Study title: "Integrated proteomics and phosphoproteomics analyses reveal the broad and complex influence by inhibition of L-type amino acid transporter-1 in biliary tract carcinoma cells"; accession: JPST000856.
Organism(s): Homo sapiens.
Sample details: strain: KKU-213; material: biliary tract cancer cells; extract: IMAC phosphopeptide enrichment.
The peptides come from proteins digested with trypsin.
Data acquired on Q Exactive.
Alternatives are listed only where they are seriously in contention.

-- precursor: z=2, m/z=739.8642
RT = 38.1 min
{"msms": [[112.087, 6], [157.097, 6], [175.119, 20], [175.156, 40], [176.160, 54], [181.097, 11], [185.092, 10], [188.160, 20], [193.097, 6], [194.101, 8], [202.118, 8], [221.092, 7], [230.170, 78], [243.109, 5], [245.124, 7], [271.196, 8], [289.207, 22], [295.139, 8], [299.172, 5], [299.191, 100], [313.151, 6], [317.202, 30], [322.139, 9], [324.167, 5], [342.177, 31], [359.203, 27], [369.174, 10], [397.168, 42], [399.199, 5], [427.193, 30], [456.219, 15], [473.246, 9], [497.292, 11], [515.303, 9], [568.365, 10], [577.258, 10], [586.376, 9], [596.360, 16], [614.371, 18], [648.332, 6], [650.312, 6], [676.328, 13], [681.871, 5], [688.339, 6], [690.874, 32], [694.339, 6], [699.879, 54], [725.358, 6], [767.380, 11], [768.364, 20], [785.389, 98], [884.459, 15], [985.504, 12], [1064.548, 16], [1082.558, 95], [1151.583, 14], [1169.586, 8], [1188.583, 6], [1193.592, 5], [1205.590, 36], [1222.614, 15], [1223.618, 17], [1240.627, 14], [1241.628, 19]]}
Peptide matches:
- (tmt)-S(ph)PTVPSQNPSR, probability 99%
Elemental formula: C56[13C]4H101N17[15N]O23P
Monoisotopic mass: 1477.7129 Da
Share of listed intensity explained: 53%
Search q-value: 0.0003
Stretches of unproven order: S6-Q7, P9-S10
Fragment assignments:
y7+: 785.389
y10+: 1082.558
intact tag: 230.170
b1+: 397.168
prec-H3PO4++: 690.874
y3-NH3+: 342.177
internal PSQN: 427.193
y3+: 359.203
y7-NH3+: 768.364
y1+: 175.119
b4-H3PO4+: 596.360
y10-H2O+: 1064.548
y8+: 884.459
y4-NH3+: 456.219
b4-H2O+: 676.328
y9+: 985.504
y7-H2O+: 767.380
b3-H3PO4+: 497.292
a1+: 369.174
b3-H2O+: 577.258
internal PS: 185.092
y4+: 473.246
internal PSQ-H2O: 295.139
y2-NH3+: 245.124
internal PSQ: 313.151
y6+: 688.339
internal PS-CO: 157.097
b4+: 694.339
imm R-NH3: 112.087
internal QN: 243.109